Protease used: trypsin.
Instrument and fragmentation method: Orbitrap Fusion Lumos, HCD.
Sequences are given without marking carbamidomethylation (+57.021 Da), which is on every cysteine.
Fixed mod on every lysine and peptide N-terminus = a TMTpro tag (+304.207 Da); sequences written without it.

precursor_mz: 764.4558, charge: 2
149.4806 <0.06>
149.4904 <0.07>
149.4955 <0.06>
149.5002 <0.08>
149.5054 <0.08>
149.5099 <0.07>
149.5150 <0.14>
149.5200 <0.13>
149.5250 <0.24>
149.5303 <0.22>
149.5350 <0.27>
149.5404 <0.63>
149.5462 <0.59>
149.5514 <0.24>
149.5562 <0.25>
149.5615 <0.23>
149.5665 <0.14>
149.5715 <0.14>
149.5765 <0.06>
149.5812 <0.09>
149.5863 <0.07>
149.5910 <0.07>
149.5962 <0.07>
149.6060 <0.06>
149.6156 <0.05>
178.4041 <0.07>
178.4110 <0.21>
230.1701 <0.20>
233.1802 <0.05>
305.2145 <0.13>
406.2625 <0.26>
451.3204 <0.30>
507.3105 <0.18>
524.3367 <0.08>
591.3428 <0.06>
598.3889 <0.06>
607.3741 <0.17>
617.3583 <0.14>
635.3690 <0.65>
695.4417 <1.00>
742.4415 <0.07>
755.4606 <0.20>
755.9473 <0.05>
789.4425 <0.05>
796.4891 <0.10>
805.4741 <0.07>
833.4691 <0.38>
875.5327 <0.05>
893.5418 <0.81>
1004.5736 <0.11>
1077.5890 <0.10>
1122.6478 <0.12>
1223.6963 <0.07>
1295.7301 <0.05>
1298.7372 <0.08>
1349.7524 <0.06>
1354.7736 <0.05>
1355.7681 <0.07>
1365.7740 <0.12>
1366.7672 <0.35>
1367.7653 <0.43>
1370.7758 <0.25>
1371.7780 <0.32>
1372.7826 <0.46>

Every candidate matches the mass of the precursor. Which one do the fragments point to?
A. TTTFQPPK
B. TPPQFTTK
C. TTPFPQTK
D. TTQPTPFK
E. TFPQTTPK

Which one? D, TTQPTPFK. Counting the matched b and y ions gives 5 for A, 4 for B, 5 for C, 11 for D and 4 for E.

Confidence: 0.99
Peak identities: 451.32 = y(1) | 598.39 = y(2) | 695.44 = y(3) | 796.49 = y(4) | 893.54 = y(5) | 1122.65 = y(7) | 406.26 = b(1) | 507.31 = b(2) | 635.37 = b(3) | 833.47 = b(5) | 1077.59 = b(7) | 875.53 = y(5)-H2O | 1004.57 = y(6)-NH3 | 617.36 = b(3)-H2O | 607.37 = a(3) | 805.47 = a(5) | 755.95 = parent-NH3 2+ | 305.21 = whole tag